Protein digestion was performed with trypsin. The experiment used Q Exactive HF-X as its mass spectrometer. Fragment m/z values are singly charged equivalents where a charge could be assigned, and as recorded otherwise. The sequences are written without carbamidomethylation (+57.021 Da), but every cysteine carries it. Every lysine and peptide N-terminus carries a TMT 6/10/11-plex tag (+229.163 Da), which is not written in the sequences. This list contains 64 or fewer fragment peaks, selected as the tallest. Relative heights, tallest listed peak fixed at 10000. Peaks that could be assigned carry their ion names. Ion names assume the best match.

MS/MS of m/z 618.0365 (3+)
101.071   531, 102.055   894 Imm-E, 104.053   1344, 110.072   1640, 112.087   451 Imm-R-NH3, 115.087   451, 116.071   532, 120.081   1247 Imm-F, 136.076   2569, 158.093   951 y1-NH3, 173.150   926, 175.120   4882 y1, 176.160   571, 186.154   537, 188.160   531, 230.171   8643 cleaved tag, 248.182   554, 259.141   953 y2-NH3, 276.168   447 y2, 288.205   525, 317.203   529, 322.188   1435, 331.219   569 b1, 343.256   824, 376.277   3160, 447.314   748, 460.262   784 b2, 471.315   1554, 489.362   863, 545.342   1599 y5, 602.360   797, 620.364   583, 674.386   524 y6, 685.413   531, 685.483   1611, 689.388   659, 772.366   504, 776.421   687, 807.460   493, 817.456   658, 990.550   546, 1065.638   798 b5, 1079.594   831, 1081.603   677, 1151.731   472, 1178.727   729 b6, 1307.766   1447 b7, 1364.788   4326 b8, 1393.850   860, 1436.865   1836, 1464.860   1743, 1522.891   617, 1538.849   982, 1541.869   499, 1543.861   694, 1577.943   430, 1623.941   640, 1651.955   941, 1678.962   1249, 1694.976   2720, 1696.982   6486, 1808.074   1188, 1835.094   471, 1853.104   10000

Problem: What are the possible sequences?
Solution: TEFKTLEGVITR (prob. 99%)

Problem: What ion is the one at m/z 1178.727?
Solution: It is b6 at m/z 1178.727: the first 6 residues (TEFKTL), charge 1+.

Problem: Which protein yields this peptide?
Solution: DNA repair protein RAD50 (RAD50, Q92878), residues 109 to 120.

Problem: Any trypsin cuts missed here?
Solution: Yes, 1; the enzyme did not cut after K4.